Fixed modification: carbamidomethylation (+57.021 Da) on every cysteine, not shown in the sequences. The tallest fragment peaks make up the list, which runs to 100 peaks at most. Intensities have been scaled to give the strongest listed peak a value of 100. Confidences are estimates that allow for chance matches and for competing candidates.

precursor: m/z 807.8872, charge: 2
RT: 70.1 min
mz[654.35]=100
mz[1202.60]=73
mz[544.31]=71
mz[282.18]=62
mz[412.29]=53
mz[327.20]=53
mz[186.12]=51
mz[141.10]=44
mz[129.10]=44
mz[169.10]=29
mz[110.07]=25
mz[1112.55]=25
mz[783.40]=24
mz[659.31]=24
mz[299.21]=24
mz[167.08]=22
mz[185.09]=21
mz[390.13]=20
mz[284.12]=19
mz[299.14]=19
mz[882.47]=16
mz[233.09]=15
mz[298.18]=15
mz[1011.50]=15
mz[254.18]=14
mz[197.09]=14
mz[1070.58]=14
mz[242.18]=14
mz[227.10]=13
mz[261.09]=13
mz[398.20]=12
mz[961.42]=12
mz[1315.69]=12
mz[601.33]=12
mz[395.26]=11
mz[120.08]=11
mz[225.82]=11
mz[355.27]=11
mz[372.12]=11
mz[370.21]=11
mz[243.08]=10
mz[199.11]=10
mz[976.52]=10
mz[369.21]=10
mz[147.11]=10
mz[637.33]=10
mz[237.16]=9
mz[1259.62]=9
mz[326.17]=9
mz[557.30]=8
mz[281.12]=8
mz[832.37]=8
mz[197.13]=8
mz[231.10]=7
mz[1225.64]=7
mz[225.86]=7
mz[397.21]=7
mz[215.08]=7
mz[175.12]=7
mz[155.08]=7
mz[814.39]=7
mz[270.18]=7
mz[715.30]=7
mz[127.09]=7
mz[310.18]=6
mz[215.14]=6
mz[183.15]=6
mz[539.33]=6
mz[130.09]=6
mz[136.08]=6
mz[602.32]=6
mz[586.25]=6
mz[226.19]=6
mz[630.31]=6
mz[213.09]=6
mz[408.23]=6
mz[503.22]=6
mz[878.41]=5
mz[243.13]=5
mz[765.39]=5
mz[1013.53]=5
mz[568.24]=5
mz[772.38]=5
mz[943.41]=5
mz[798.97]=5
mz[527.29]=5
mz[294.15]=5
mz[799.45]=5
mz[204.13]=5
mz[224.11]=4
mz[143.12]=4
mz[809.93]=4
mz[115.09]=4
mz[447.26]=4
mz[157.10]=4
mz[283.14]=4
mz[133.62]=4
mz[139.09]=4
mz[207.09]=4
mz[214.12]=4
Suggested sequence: EMEITEVEPPGRLD
P(correct): 0.99
Formula: C68H111N17O26S; Theoretical neutral mass: 1613.7607 Da; Precursor error: -0.5 ppm; Cleavages seen: 8 of 13; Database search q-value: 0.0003; Protein's organism: Homo sapiens; Peptide ends: one end was not made by the enzyme; Stretches of unproven order: E1-M2, P10-D14
Ions assigned: 233.09: a2, 243.08: b2-H2O, 261.09: b2, 326.17: VEP internal, 372.12: b3-H2O, 390.13: b3, 408.23: PPGR internal, 503.22: b4, 557.30: y5, 586.25: b5-H2O, 637.33: y6-NH3, 654.35: y6, 715.30: b6-H2O, 765.39: y7-H2O, 783.40: y7, 832.37: b7, 882.47: y8, 943.41: b8-H2O, 961.42: b8, 1011.50: y9, 1112.55: y10, 1225.64: y11

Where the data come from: Origin (species): Homo sapiens. Sample details: strain: Expi293F; material: purified recombinant PBAF complex bound to acetylated nucleosome; treatment: DSS cross-linking with ADP-BeF3. Proteolysis was carried out with trypsin. The instrument was Q Exactive, and the fragmentation method was HCD.